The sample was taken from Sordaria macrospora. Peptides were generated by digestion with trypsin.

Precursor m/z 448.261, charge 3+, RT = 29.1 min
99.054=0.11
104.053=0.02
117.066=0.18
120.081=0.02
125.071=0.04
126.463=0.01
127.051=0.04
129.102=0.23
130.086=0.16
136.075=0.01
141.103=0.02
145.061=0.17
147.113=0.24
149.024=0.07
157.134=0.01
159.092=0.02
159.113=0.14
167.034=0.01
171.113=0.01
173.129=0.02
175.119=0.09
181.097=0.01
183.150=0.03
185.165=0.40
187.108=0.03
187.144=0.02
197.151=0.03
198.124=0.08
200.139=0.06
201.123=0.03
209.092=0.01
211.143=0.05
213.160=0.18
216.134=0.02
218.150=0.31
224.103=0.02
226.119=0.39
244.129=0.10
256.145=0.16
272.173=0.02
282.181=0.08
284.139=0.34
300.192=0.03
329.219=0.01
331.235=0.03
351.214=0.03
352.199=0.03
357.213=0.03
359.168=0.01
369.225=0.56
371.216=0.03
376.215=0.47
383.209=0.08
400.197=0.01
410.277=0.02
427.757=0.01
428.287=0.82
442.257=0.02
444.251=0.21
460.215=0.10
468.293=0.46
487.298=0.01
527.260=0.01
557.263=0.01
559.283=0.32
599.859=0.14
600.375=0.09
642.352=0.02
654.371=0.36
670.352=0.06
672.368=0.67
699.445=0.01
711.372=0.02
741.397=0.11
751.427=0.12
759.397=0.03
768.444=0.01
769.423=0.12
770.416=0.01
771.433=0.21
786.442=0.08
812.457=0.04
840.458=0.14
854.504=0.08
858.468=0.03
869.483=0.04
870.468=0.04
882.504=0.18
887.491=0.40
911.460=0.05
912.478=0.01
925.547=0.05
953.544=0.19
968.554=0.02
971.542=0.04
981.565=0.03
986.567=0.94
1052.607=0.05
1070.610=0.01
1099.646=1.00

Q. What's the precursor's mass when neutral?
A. 1341.761 Da [(m/z − 1.00728) × 3].

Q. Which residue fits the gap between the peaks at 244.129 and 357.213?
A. The spacing comes out at 113.084. That corresponds to leucine or isoleucine (L/I), residue mass 113.084.

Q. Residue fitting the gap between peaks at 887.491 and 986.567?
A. Gap: 99.076 | Match: valine (V) | Residue mass: 99.068

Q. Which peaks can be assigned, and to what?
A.
y1 147.113
y2 218.150
y3 331.235
y4 428.287
y7 786.442
y8 887.491
y8^2 444.251
y9 986.567
y10 1099.646
y11^2 599.859
b2 145.061
b3 244.129
b4 357.213
y1-H2O 129.102
y1-NH3 130.086
y2-H2O 200.139
y2-NH3 201.123
y4-H2O 410.277
y7-H2O 768.444
y7-NH3 769.423
y8-H2O 869.483
y8-NH3 870.468
y9-H2O 968.554
b2-H2O 127.051
b3-H2O 226.119
a2 117.066
a3 216.134
a4 329.219
prec-H2O^3 442.257
int SV-CO 159.113
int PL-CO 183.150
int VL-CO 185.165
int SV 187.108
int PL 211.143
int VL 213.160
int PLA 282.181
int SVL 300.192
int SRD 359.168
int TSRD 460.215

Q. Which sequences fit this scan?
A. GSVLVTSRDPLAK
Reliability: high